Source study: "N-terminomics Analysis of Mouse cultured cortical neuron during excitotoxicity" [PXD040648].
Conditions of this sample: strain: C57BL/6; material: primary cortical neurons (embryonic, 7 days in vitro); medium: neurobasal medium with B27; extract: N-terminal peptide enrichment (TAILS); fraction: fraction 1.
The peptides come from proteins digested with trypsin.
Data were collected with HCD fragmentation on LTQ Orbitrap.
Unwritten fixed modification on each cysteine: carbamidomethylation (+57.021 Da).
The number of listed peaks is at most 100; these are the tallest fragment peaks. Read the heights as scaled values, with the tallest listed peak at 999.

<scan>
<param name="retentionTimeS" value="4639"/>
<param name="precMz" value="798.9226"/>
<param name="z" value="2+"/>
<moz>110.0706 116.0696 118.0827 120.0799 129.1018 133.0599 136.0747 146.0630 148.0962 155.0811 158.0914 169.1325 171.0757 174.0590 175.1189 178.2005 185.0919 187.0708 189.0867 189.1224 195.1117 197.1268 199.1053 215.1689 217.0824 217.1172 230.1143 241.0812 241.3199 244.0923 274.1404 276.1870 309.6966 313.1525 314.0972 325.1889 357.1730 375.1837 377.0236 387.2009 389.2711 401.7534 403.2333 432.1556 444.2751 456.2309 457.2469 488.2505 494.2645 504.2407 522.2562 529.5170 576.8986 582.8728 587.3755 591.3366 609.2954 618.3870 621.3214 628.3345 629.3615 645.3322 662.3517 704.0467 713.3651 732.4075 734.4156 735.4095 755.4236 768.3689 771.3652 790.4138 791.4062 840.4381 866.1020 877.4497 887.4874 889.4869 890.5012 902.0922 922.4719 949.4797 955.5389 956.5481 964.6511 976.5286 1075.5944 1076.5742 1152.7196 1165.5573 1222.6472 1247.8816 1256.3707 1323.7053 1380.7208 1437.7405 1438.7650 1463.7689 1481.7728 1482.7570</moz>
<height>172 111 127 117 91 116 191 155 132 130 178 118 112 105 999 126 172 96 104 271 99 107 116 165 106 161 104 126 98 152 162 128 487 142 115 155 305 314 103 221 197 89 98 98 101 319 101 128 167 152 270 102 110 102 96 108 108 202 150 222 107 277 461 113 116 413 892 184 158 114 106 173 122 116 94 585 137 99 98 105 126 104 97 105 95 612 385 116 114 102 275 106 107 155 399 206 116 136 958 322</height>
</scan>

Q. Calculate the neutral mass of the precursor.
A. 1595.831 Da, from (m/z − 1.00728) × 2.

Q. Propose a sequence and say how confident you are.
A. [+28.0313]-STGTFVVSQPLNYR (probable, 90%)

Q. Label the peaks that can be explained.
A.
y1+: 175.1189
y5+: 662.3517
y6+: 790.4138
y7+: 877.4497
y8+: 976.5286
y9+: 1075.5944
y10+: 1222.6472
y11+: 1323.7053
y12+: 1380.7208
y13+: 1481.7728
b1+: 116.0696
b2+: 217.1172
b3+: 274.1404
b4+: 375.1837
b5+: 522.2562
b6+: 621.3214
y1-NH3+: 158.0914
y5-NH3+: 645.3322
y13-H2O+: 1463.7689
b2-H2O+: 199.1053
b4-H2O+: 357.1730
b5-H2O+: 504.2407
a2+: 189.1224
internal-PLNY: 488.2505
imm. F: 120.0799
imm. Y: 136.0747